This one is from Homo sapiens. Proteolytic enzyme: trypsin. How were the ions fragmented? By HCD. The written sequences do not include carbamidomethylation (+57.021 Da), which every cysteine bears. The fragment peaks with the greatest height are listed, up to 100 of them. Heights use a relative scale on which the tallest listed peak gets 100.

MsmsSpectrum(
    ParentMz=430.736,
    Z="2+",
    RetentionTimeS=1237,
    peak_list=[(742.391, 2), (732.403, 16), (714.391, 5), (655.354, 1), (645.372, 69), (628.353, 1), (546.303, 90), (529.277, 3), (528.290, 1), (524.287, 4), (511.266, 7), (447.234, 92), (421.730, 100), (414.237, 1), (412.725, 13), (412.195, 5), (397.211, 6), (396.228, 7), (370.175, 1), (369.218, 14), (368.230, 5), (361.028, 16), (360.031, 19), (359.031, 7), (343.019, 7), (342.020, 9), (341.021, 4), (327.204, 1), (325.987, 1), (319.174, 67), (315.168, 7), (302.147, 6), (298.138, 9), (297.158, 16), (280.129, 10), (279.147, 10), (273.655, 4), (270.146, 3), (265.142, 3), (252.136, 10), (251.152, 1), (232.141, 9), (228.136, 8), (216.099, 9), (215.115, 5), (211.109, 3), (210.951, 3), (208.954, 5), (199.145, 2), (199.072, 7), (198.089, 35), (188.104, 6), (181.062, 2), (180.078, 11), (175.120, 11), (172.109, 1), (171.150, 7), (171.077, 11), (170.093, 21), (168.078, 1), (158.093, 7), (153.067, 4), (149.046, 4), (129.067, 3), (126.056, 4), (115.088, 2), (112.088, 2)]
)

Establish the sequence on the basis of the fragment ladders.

From precursor m/z 430.736 and charge 2+, the neutral mass comes to 859.457 Da.

Stepping through the y ions from the C-terminus, beginning from water plus a proton (19.018):
y1 175.120: +156.102 = R
y2 232.141: +57.021 = G
y3 319.174: +87.033 = S
y4 447.234: +128.060 = Q
y5 546.303: +99.069 = V
y6 645.372: +99.069 = V
y7 732.403: +87.031 = S
Subtract the last y ion from the whole peptide (MH+): 128.06 = Q

Starting from a proton (1.007), the b series reads from the N-terminus:
b2 216.099: +215.092 = a gap consistent with N + T, or Q + S
b3 315.168: +99.069 = V
b4 414.237: +99.069 = V

The peptide comes out as QSVVQSGR, calculated mass 859.451 Da.

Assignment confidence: secure
Fragment annotation:
  421.73 p-H2O++
  447.23 y(4)
  546.30 y(5)
  645.37 y(6)
  319.17 y(3)
  198.09 b(2)-H2O
  297.16 b(3)-H2O
  732.40 y(7)
  175.12 y(1)
  216.10 b(2)
  232.14 y(2)
  298.14 b(3)-NH3
  228.14 int(VQ)
  315.17 b(3)
  171.15 int(VV-CO)
  199.07 b(2)-NH3
  396.23 b(4)-H2O
  158.09 y(1)-NH3
  397.21 b(4)-NH3
  302.15 y(3)-NH3
  188.10 a(2)
  215.12 y(2)-NH3
  714.39 y(7)-H2O
  273.66 y(5)++
  524.29 b(5)-H2O
  265.14 y(5)-NH3++
  529.28 y(5)-NH3
  199.15 int(VV)
  112.09 imm(R-NH3)
  528.29 y(5)-H2O
  414.24 b(4)
  327.20 int(VVQ)